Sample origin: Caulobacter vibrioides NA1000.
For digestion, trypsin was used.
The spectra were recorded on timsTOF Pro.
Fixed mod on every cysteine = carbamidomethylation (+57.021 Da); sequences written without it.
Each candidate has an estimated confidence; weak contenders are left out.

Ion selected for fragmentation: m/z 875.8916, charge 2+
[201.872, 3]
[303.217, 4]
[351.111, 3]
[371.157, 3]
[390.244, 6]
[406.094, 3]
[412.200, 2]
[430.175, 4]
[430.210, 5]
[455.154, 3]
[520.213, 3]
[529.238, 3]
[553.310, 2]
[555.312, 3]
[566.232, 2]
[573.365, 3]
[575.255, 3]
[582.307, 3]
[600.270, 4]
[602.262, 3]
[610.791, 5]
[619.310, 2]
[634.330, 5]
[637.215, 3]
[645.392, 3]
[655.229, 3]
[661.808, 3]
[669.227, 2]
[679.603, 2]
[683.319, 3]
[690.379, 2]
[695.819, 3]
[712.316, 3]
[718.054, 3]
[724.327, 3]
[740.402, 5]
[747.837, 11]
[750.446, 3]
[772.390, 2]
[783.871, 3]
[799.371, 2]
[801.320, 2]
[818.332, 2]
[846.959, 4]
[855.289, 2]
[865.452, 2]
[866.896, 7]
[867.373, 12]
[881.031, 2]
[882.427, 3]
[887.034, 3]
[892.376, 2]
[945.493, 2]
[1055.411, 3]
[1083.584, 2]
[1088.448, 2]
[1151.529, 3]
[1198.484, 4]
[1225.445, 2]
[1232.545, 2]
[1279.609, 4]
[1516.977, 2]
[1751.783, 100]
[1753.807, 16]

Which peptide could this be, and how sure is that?
#1 WAGDTATDENHYSKR | confident

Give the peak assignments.
303.217 [y2], 390.244 [y3], 430.175 [b4], 553.310 [y4], 602.262 [b6], 610.791 [y10++], 690.379 [y5], 818.332 [b8], 866.896 [parent-H2O++], 1198.484 [b11]

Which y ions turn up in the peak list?
y2, y3, y4, y5 and y10.

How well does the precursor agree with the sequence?
With a calculated m/z of 875.8926, the error comes to -1.2 ppm.